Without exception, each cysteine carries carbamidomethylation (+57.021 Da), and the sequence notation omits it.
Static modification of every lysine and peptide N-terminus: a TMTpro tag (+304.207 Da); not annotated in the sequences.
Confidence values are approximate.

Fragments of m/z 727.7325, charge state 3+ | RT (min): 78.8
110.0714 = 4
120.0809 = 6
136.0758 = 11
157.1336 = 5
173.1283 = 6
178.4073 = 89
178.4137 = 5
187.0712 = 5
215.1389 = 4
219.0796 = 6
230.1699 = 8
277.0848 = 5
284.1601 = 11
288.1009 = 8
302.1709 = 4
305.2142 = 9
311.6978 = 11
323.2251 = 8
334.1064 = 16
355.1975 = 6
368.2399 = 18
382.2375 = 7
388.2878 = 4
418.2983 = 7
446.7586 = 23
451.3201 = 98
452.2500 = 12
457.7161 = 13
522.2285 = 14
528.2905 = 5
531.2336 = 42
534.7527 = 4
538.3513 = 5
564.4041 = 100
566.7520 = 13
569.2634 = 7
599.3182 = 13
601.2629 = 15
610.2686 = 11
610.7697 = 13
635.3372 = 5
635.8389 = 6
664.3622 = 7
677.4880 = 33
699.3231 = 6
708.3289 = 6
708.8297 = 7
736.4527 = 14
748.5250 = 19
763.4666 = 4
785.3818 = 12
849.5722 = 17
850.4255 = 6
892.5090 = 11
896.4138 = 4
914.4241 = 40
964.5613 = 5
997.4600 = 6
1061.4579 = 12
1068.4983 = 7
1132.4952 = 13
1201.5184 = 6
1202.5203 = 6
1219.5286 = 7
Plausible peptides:
1) M(ox)FEGEM(ox)ASLTAILK (confidence 99%)
Formula: C84[13C]14H163N17[15N]4O29S2
Share of listed intensity explained: 54%
Bonds covered: 12 of 13
From protein: Ketosamine-3-kinase (FN3KRP, Q9HA64)
Location: 51-64
Measured neutral mass: 2180.176 Da
Residues the ladder does not order: E3-G4
Peak assignments: 451.3201 y1, 564.4041 y2, 677.4880 y3, 748.5250 y4, 849.5722 y5, 528.2905 y12^3, 452.2500 b1, 599.3182 b2, 785.3818 b4, 914.4241 b5, 1061.4579 b6, 1132.4952 b7, 1219.5286 b8, 664.3622 b3-CH4SO, 850.4255 b5-CH4SO, 896.4138 b5-H2O, 997.4600 b6-CH4SO, 1068.4983 b7-CH4SO, 1201.5184 b8-H2O, 187.0712 int(EG), 215.1389 int(LT), 219.0796 int(M(ox)A), 277.0848 int(EM(ox)), 284.1601 int(SLT-H2O), 302.1709 int(SLT), 334.1064 int(GEM(ox)), 120.0809 imm(F), 305.2142 tag ion, 1202.5203 b8-H2O+i

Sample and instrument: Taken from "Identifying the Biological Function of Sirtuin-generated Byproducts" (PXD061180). organism=Homo sapiens. Sample conditions: strain: HCT116; material: cell lysate; extract: soluble fraction after 48-58 °C heat gradient; multiplexed treatments: water control, O-acetyl-ADP-ribose, ADP-ribose, nicotinamide, NAD, AMP (1 mM each). Peptides were produced with trypsin as the protease. Mass spectrometer: Orbitrap Fusion Lumos. Fragmentation method: HCD.